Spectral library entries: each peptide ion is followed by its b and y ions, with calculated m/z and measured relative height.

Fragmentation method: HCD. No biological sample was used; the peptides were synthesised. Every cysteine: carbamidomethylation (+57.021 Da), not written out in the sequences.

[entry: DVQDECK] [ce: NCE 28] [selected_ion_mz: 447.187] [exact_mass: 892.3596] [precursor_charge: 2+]
m/z интенсивность отнесение
147.113 24 y_1+
215.103 40 b_2+
307.143 34 y_2+
340.139 9 y_5++
343.161 3 b_3+
389.674 4 y_6++
436.186 15 y_3+
551.213 57 y_4+
679.272 100 y_5+

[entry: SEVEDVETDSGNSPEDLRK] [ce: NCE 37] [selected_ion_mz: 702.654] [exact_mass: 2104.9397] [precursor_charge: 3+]
m/z интенсивность отнесение
147.113 13 y_1+
217.082 49 b_2+
303.214 13 y_2+
316.150 9 b_3+
379.214 20 y_6++
416.298 87 y_3+
422.730 7 y_7++
445.193 9 b_4+
508.262 6 y_9++
531.325 23 y_4+
551.778 19 y_10++
560.220 7 b_5+
609.291 9 y_11++
659.815 16 y_12++
724.337 13 y_13++
757.420 100 y_6+
773.871 9 y_14++
831.384 9 y_15++
844.452 41 y_7+
895.906 6 y_16++
958.495 18 y_8+
1015.517 30 y_9+
1102.549 37 y_10+
1217.576 29 y_11+
1318.623 26 y_12+
1447.666 12 y_13+

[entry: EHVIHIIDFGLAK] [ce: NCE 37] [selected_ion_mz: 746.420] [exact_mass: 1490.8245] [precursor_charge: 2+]
m/z интенсивность отнесение
147.113 26 y_1+
218.150 30 y_2+
267.109 100 b_2+
331.234 7 y_3+
366.177 87 b_3+
388.255 11 y_4+
479.261 31 b_4+
507.293 3 y_9++
535.324 26 y_5+
581.306 3 b_10++
616.320 21 b_5+
650.351 15 y_6+
729.404 14 b_6+
763.435 16 y_7+
842.488 4 b_7+
876.519 13 y_8+
957.515 7 b_8+
1013.578 18 y_9+
1104.584 2 b_9+
1126.662 9 y_10+
1161.605 9 b_10+
1225.730 4 y_11+

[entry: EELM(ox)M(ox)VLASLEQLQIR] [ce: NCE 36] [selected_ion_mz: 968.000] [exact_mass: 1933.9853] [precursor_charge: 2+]
m/z интенсивность отнесение
175.119 22 y_1+
259.092 17 b_2+
288.203 8 y_2+
372.177 12 b_3+
416.262 17 y_3+
519.212 12 b_4+
529.346 11 y_4+
657.404 27 y_5+
666.247 6 b_5+
765.316 2 b_6+
786.447 23 y_6+
899.531 18 y_7+
986.563 68 y_8+
1057.600 100 y_9+
1170.684 96 y_10+
1269.753 33 y_11+
1416.788 3 y_12+

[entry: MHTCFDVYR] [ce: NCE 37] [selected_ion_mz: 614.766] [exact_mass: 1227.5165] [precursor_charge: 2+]
m/z интенсивность отнесение
175.119 22 y_1+
269.107 100 b_2+
338.182 6 y_2+
370.154 6 b_3+
396.644 1 b_6++
430.192 1 y_6++
437.251 36 y_3+
530.185 1 b_4+
549.245 8 y_8++
552.278 6 y_4+
677.253 1 b_5+
699.346 8 y_5+
792.280 1 b_6+
859.377 23 y_6+
891.349 1 b_7+
960.424 49 y_7+
1097.483 3 y_8+

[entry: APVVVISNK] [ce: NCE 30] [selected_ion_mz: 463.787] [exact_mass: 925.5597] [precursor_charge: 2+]
m/z интенсивность отнесение
147.113 29 y_1+
169.097 100 b_2+
261.156 10 y_2+
268.166 36 b_3+
348.188 26 y_3+
367.234 17 b_4+
428.269 88 y_8++
461.272 30 y_4+
560.340 69 y_5+
659.409 99 y_6+
758.477 59 y_7+